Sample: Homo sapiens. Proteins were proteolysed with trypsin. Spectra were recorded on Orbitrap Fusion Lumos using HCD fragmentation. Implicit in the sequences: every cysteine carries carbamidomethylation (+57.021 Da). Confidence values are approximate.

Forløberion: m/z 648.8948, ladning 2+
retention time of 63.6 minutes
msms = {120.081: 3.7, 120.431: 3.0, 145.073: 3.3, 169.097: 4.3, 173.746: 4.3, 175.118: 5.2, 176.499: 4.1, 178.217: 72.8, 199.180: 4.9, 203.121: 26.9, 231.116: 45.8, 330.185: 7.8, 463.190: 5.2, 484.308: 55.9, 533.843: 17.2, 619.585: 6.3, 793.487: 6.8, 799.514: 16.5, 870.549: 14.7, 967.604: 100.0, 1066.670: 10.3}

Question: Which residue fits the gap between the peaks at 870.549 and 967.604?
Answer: The residue matching the gap of 97.055 is proline (P), residue mass 97.053.

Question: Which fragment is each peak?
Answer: 169.097 (int PA), 175.118 (y1), 203.121 (a2), 231.116 (b2), 330.185 (b3), 484.308 (y8²⁺), 533.843 (y9²⁺), 799.514 (y6), 870.549 (y7), 967.604 (y8), 1066.670 (y9)

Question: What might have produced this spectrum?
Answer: MVVPAALK[GG]VVR (firm, 99%)

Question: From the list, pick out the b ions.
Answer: b2 and b3.

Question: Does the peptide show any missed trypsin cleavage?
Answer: No missed cleavages.

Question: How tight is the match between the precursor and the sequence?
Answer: Error +0.2 ppm vs. calculated m/z 648.8947.